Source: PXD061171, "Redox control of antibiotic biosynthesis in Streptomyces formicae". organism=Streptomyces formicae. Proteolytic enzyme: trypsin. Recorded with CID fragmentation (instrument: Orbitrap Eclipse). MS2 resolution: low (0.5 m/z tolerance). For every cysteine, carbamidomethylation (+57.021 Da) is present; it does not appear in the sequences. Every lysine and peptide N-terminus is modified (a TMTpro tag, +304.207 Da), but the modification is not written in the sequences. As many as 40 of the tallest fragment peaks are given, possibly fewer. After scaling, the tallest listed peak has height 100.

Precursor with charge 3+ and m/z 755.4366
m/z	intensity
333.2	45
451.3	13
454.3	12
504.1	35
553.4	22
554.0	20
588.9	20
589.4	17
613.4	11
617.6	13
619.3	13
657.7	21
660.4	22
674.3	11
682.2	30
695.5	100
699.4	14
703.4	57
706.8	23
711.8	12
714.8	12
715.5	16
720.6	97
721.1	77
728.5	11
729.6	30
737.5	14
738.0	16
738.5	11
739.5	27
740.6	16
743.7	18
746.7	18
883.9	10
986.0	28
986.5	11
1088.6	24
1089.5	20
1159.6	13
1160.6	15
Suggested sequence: LLAHPAVVAGELDTGLVER - near certain, 99%
Modified residues: only the fixed ones
Elemental formula: C95[13C]7H171N25[15N]2O30
Monoisotopic mass: 2263.2861 Da
Mass error: +0.8 ppm
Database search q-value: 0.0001
Annotated peaks: 674.3: y6, 1088.6: y10, 1159.6: y11, 714.8: y14(2+), 739.5: b4, 454.3: b6(2+), 504.1: b7(2+), 553.4: b8(2+), 588.9: b9(2+), 617.6: b10(2+), 682.2: b11(2+), 729.6: b12-H2O(2+), 740.6: b4+i, 1089.5: y10+i